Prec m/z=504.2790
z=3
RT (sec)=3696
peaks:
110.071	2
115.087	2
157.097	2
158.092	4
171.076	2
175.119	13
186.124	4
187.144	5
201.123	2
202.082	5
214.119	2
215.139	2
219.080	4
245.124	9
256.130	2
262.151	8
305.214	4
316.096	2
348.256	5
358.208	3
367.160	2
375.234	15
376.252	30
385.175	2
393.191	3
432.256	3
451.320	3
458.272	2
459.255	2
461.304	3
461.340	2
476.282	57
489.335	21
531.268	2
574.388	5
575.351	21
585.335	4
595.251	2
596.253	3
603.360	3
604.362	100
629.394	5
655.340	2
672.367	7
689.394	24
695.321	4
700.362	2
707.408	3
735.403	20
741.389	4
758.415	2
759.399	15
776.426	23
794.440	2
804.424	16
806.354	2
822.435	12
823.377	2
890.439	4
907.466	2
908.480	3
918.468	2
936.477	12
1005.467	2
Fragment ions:
y1 +R: 175.119
y2 +S: 262.151
y3 +L: 375.234
y4 +T: 476.282
y5 +V: 575.351
y6 +N: 689.394
y7 +S: 776.426
y8 +M: 907.466
b1 +(tmtpro)-A: 376.252
b2 +I: 489.335
b3 +D: 604.362
b4 +M: 735.403
b5 +S: 822.435
b6 +N: 936.477
y1-NH3: 158.092
y2-NH3: 245.124
y3-NH3: 358.208
y4-H2O: 458.272
y4-NH3: 459.255
y6-NH3: 672.367
y7-H2O: 758.415
y7-NH3: 759.399
y8-NH3: 890.439
y9-NH3: 1005.467
b5-H2O: 804.424
b6-H2O: 918.468
a1: 348.256
a2: 461.340
a4: 707.408
a5: 794.440
a6: 908.480
NV-CO internal: 186.124
TL-CO internal: 187.144
VT internal: 201.123
SN internal: 202.082
NV internal: 214.119
TL internal: 215.139
MS internal: 219.080
tag ion: 305.214
Best hit: (tmtpro)-AIDMSNVTLSR, probability 99%
Formula: C57[13C]7H112N16[15N]2O21S | Calculated mass: 1509.8146 Da | Mass error: +0.4 ppm | Intensity explained: 87% | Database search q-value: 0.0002 | Organism: Rattus norvegicus | Neutral mass: 1509.815 Da

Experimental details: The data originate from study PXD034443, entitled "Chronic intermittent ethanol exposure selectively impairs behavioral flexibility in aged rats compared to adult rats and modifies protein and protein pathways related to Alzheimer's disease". Biological source: Rattus norvegicus. The sample: material: hippocampus; time: aged (70 weeks old at start); tmt mix: ethanol gavage and water gavage rats; fraction: 17. For digestion, trypsin was used. The measurements were made on Q Exactive HF.